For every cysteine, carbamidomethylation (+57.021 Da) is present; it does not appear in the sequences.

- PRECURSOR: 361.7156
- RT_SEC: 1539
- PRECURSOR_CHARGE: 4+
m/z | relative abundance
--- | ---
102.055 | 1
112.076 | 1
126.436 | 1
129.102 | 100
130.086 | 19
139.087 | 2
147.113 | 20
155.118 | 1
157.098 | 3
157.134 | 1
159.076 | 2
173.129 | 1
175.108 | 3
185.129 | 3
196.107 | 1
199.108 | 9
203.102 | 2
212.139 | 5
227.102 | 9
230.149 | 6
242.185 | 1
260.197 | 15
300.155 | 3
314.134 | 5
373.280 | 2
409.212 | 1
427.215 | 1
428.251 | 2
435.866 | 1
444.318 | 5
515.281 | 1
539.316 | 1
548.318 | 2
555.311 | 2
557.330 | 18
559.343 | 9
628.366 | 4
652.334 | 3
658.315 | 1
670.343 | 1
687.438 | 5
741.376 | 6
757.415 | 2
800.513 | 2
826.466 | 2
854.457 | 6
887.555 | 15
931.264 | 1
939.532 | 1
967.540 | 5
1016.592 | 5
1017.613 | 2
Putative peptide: TTKPESLKDAILK
Estimated probability: 99%
Also possible: none close
Modifications: none
Chemical formula: C64H114N16O21
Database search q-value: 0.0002
From protein: Glutathione peroxidase (SMACR_06594, A0A8S8ZXK0)
Position in protein: 208-220
Annotation: [(102.055, "imm. E"), (129.102, "y1-H2O+"), (130.086, "y1-NH3+"), (147.113, "y1+"), (157.098, "b3-H2O++"), (157.134, "internal-AI-CO"), (175.108, "a2+"), (185.129, "internal-AI"), (199.108, "internal-PE-CO"), (203.102, "b2+"), (212.139, "internal-TK-H2O"), (227.102, "internal-PE"), (230.149, "internal-TK"), (242.185, "y2-H2O+"), (260.197, "y2+"), (300.155, "internal-DAI"), (314.134, "internal-PES"), (373.280, "y3+"), (427.215, "internal-PESL"), (428.251, "b4+"), (444.318, "y4+"), (548.318, "y10-H2O++"), (555.311, "internal-PESLK"), (557.330, "y10++"), (559.343, "y5+"), (670.343, "internal-PESLKD"), (687.438, "y6+"), (757.415, "b7+"), (887.555, "y8+"), (1016.592, "y9+")]

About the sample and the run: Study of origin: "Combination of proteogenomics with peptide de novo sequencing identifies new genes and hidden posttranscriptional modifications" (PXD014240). The biological source of the sample is Sordaria macrospora. Sample details: strain: R19027 (wild type); genotype: wild type; genome: PRJNA391581; material: mycelium; time: 7 days; medium: BMM liquid medium; method: trypsin digestion, pH 8. Digestion protease: trypsin.